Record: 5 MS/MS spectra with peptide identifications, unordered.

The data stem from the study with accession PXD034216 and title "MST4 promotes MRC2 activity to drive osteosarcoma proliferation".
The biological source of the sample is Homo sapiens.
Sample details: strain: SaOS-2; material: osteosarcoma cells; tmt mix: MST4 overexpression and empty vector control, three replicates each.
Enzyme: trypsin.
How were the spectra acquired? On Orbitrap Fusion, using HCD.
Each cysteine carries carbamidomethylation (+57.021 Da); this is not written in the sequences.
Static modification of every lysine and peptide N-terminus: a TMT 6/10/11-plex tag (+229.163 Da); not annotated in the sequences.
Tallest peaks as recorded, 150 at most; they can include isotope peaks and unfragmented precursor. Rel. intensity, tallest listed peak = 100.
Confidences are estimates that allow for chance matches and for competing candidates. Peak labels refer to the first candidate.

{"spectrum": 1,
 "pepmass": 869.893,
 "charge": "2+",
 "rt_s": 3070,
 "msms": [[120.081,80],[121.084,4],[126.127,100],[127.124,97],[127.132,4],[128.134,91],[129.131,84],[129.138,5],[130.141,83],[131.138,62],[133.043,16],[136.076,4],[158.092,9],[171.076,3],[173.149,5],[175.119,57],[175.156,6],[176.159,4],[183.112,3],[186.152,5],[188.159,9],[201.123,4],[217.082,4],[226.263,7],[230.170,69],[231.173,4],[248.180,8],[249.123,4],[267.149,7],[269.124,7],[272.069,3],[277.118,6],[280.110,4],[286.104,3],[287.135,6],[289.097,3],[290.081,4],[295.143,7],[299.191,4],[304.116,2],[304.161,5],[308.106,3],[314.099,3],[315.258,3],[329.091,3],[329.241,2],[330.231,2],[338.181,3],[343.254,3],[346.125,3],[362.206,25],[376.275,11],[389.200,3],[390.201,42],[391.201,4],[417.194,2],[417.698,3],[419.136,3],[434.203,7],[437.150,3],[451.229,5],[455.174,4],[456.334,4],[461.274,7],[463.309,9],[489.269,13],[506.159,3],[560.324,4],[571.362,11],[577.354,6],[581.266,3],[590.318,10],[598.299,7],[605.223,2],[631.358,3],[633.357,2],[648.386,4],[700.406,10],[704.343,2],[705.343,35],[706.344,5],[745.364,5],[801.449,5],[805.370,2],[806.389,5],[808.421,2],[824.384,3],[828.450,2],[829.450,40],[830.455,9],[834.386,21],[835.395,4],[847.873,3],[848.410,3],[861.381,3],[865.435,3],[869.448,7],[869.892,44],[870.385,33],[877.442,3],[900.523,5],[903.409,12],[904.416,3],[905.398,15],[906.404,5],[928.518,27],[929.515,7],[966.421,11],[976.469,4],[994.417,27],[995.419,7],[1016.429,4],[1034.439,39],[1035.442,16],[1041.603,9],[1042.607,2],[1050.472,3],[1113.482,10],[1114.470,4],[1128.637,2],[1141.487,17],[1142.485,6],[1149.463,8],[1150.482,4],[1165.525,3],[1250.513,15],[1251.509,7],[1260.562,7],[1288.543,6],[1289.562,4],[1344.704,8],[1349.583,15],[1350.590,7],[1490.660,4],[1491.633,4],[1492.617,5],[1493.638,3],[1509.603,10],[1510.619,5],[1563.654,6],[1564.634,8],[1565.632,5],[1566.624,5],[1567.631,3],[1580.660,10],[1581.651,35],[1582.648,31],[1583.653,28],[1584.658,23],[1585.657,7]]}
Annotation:
| m/z | ion |
|---|---|
| 175.119 | y1 |
| 304.161 | y2 |
| 451.229 | y3 |
| 598.299 | y4 |
| 745.364 | y5 |
| 905.398 | y6 |
| 1034.439 | y7 |
| 1149.463 | y8 |
| 1250.513 | y9 |
| 1349.583 | y10 |
| 390.201 | b1 |
| 489.269 | b2 |
| 590.318 | b3 |
| 705.343 | b4 |
| 834.386 | b5 |
| 994.417 | b6 |
| 1141.487 | b7 |
| 1288.543 | b8 |
| 158.092 | y1-NH3 |
| 287.135 | y2-NH3 |
| 434.203 | y3-NH3 |
| 581.266 | y4-NH3 |
| 1016.429 | y7-H2O |
| 362.206 | a1 |
| 461.274 | a2 |
| 806.389 | a5 |
| 966.421 | a6 |
| 1260.562 | a8 |
| 861.381 | precursor-NH3++ |
| 869.892 | precursor++ |
| 183.112 | int VT-H2O |
| 201.123 | int VT |
| 217.082 | int TD |
| 249.123 | int FE-CO |
| 267.149 | int FF-CO |
| 272.069 | int EC-H2O |
| 277.118 | int FE |
| 280.110 | int CF-CO |
| 290.081 | int EC |
| 295.143 | int FF |
| 308.106 | int CF |
| 346.125 | int TDE |
| 419.136 | int ECF-H2O |
| 437.150 | int ECF |
| 455.174 | int CFF |
| 506.159 | int TDEC |
| 120.081 | Imm-F |
| 133.043 | Imm-C(cam) |
| 230.170 | intact tag |
| 126.127 | reporter ion |
| 127.124 | reporter ion |
| 127.132 | reporter ion |
| 128.134 | reporter ion |
| 129.131 | reporter ion |
| 129.138 | reporter ion |
| 130.141 | reporter ion |
| 131.138 | reporter ion |
| 121.084 | Imm-F isotope |
| 231.173 | intact tag isotope |
| 391.201 | b1 isotope |
| 706.344 | b4 isotope |
| 835.395 | b5 isotope |
| 906.404 | y6 isotope |
| 995.419 | b6 isotope |
| 1035.442 | y7 isotope |
| 1142.485 | b7 isotope |
| 1251.509 | y9 isotope |
| 1350.590 | y10 isotope |
Best hit: CVTDECFFFER (prob. 0.99)
Measured neutral mass: 1737.771 Da
Residues the ladder does not order: none

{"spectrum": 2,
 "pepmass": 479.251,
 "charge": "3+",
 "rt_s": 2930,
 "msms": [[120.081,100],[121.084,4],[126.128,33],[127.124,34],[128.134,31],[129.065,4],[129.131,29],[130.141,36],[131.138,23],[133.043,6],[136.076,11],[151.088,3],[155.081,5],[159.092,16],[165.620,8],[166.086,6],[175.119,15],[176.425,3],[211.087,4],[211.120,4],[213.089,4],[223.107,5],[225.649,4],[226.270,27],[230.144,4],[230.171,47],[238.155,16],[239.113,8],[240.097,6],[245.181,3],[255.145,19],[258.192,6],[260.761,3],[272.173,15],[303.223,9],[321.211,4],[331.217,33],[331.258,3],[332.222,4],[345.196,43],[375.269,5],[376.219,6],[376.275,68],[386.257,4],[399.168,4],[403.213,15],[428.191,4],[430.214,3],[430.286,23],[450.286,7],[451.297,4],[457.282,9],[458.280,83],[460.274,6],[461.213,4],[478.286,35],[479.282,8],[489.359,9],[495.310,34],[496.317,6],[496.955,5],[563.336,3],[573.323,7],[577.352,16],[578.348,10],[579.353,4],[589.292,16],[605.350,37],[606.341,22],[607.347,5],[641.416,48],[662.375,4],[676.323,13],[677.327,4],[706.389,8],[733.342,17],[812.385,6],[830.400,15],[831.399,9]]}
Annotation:
| m/z | ion |
|---|---|
| 175.119 | y1 |
| 272.173 | y2 |
| 403.213 | y3 |
| 589.292 | y4 |
| 676.323 | y5 |
| 733.342 | y6 |
| 830.400 | y7 |
| 331.217 | b1 |
| 606.341 | b3 |
| 255.145 | y2-NH3 |
| 812.385 | y7-H2O |
| 460.274 | b2-H2O |
| 303.223 | a1 |
| 450.286 | a2 |
| 578.348 | a3 |
| 428.191 | int PGSW |
| 120.081 | Imm-F |
| 159.092 | Imm-W |
| 230.171 | intact tag |
| 126.128 | reporter ion |
| 127.124 | reporter ion |
| 128.134 | reporter ion |
| 129.131 | reporter ion |
| 130.141 | reporter ion |
| 131.138 | reporter ion |
| 121.084 | Imm-F isotope |
| 332.222 | b1 isotope |
| 579.353 | a3 isotope |
| 607.347 | b3 isotope |
| 677.327 | y5 isotope |
| 831.399 | y7 isotope |
Best hit: TFQPGSWMPR (prob. 0.99)
Measured neutral mass: 1434.731 Da
Residues the ladder does not order: F2-Q3

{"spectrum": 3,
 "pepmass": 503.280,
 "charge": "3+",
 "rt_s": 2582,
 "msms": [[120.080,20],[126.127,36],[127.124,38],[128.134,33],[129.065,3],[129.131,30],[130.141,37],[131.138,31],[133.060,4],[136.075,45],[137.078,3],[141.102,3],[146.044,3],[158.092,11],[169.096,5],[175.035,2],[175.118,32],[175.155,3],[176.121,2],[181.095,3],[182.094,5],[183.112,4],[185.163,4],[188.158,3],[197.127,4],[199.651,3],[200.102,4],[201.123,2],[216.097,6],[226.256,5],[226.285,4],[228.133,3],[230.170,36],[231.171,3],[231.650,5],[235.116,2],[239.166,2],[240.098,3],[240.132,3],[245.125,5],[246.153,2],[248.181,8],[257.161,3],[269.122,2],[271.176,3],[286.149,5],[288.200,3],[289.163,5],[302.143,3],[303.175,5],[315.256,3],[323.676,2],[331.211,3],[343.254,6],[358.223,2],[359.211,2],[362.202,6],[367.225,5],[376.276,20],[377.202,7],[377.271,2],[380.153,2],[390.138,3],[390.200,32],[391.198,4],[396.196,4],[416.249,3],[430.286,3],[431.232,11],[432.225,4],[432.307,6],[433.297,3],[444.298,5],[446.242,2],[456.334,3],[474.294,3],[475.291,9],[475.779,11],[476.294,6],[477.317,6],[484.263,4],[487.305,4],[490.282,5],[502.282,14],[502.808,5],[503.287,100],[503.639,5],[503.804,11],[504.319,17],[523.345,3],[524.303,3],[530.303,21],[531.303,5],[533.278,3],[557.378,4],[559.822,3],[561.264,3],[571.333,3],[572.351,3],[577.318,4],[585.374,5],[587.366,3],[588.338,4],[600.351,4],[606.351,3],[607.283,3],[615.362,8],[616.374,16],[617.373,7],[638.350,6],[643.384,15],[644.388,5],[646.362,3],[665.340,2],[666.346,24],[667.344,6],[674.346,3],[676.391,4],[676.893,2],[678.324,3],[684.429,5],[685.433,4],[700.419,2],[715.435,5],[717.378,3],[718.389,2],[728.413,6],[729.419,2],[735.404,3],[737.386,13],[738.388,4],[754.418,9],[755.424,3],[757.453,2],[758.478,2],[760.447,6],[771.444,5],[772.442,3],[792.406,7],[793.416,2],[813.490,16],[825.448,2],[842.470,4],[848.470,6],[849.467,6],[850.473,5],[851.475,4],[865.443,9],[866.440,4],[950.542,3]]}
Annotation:
| m/z | ion |
|---|---|
| 175.118 | y1 |
| 303.175 | y2 |
| 431.232 | y3 |
| 530.303 | y4 |
| 643.384 | y5 |
| 771.444 | y6 |
| 842.470 | y7 |
| 559.822 | y9++ |
| 390.200 | b1 |
| 666.346 | b3 |
| 737.386 | b4 |
| 865.443 | b5 |
| 158.092 | y1-NH3 |
| 286.149 | y2-NH3 |
| 754.418 | y6-NH3 |
| 825.448 | y7-NH3 |
| 362.202 | a1 |
| 475.291 | a2 |
| 638.350 | a3 |
| 136.075 | Imm-Y |
| 230.170 | intact tag |
| 126.127 | reporter ion |
| 127.124 | reporter ion |
| 128.134 | reporter ion |
| 129.131 | reporter ion |
| 130.141 | reporter ion |
| 131.138 | reporter ion |
| 137.078 | Imm-Y isotope |
| 176.121 | y1 isotope |
| 231.171 | intact tag isotope |
| 531.303 | y4 isotope |
| 644.388 | y5 isotope |
| 667.344 | b3 isotope |
| 738.388 | b4 isotope |
| 755.424 | y6-NH3 isotope |
| 772.442 | y6 isotope |
| 866.440 | b5 isotope |
Best hit: CLYAQLVQQR (prob. 0.99)
Measured neutral mass: 1506.818 Da
Residues the ladder does not order: L2-Y3

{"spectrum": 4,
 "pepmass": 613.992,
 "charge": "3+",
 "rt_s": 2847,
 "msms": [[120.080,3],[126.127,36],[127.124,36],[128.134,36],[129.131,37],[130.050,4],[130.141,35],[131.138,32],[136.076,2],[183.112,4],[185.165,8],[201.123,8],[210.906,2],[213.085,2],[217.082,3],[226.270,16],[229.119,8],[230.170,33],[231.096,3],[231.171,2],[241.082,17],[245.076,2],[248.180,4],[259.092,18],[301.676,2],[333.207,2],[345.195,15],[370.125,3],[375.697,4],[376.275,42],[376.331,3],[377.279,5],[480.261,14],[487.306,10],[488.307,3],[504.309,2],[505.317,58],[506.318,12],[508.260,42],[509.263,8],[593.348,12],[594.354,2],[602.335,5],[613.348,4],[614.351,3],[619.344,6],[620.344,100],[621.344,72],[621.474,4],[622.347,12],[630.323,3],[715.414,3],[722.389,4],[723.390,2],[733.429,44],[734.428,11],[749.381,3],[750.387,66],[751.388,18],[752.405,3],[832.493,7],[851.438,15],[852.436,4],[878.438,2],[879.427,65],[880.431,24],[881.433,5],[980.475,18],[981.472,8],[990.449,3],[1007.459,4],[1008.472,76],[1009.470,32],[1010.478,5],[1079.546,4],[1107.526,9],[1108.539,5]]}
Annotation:
| m/z | ion |
|---|---|
| 376.275 | y1 |
| 505.317 | y2 |
| 620.344 | y3 |
| 733.429 | y4 |
| 832.493 | y5 |
| 345.195 | b1 |
| 508.260 | b2 |
| 750.387 | b4 |
| 879.427 | b5 |
| 1008.472 | b6 |
| 1107.526 | b7 |
| 487.306 | y2-H2O |
| 602.335 | y3-H2O |
| 715.414 | y4-H2O |
| 990.449 | b6-H2O |
| 480.261 | a2 |
| 593.348 | a3 |
| 722.389 | a4 |
| 851.438 | a5 |
| 980.475 | a6 |
| 1079.546 | a7 |
| 201.123 | int EV-CO |
| 217.082 | int DE-CO |
| 229.119 | int EV |
| 231.096 | int EE-CO |
| 241.082 | int EE-H2O |
| 245.076 | int DE |
| 259.092 | int EE |
| 136.076 | Imm-Y |
| 230.170 | intact tag |
| 126.127 | reporter ion |
| 127.124 | reporter ion |
| 128.134 | reporter ion |
| 129.131 | reporter ion |
| 130.141 | reporter ion |
| 131.138 | reporter ion |
| 231.171 | intact tag isotope |
| 377.279 | y1 isotope |
| 488.307 | y2-H2O isotope |
| 506.318 | y2 isotope |
| 509.263 | b2 isotope |
| 594.354 | a3 isotope |
| 621.344 | y3 isotope |
| 622.347 | y3 2nd isotope |
| 723.390 | a4 isotope |
| 734.428 | y4 isotope |
| 751.388 | b4 isotope |
| 852.436 | a5 isotope |
| 880.431 | b5 isotope |
| 881.433 | b5 2nd isotope |
| 981.472 | a6 isotope |
| 1009.470 | b6 isotope |
| 1010.478 | b6 2nd isotope |
| 1108.539 | b7 isotope |
Best hit: DYIEEEVIDEK (prob. 0.99)
Measured neutral mass: 1838.954 Da
Residues the ladder does not order: I3-E4

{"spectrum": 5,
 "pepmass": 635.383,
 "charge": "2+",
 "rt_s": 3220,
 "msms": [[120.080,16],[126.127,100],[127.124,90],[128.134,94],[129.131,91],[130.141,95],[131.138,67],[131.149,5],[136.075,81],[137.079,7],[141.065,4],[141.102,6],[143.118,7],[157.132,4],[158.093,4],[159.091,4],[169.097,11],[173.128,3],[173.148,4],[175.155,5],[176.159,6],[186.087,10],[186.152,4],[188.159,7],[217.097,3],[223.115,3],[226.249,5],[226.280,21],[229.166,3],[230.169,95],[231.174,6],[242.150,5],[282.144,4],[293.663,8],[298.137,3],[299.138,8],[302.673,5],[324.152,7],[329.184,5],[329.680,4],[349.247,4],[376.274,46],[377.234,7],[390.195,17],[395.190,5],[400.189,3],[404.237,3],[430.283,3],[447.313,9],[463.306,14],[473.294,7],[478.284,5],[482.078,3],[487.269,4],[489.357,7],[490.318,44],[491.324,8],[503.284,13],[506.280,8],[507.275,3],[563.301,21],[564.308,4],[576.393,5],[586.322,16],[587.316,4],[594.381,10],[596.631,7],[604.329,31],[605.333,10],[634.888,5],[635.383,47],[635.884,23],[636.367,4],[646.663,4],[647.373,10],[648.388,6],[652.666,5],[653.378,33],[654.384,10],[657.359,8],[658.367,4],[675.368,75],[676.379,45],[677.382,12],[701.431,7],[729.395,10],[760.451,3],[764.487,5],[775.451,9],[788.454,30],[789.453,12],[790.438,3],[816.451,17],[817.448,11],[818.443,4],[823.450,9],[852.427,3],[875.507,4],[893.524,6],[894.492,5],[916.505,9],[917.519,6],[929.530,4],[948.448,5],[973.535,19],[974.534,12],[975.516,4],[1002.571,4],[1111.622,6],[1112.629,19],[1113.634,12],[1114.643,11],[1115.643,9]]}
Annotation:
| m/z | ion |
|---|---|
| 376.274 | y1 |
| 447.313 | y2 |
| 594.381 | y3 |
| 764.487 | y5 |
| 893.524 | y6 |
| 377.234 | b1 |
| 506.280 | b2 |
| 563.301 | b3 |
| 823.450 | b5 |
| 894.492 | b6 |
| 430.283 | y2-NH3 |
| 875.507 | y6-H2O |
| 349.247 | a1 |
| 478.284 | a2 |
| 635.383 | precursor++ |
| 120.080 | Imm-F |
| 230.169 | intact tag |
| 126.127 | reporter ion |
| 127.124 | reporter ion |
| 128.134 | reporter ion |
| 129.131 | reporter ion |
| 130.141 | reporter ion |
| 131.138 | reporter ion |
| 131.149 | reporter ion |
| 231.174 | intact tag isotope |
| 564.308 | b3 isotope |
| 635.884 | precursor++ isotope |
Best hit: FEGLFAK (prob. 0.98)
Measured neutral mass: 1268.751 Da
Residues the ladder does not order: none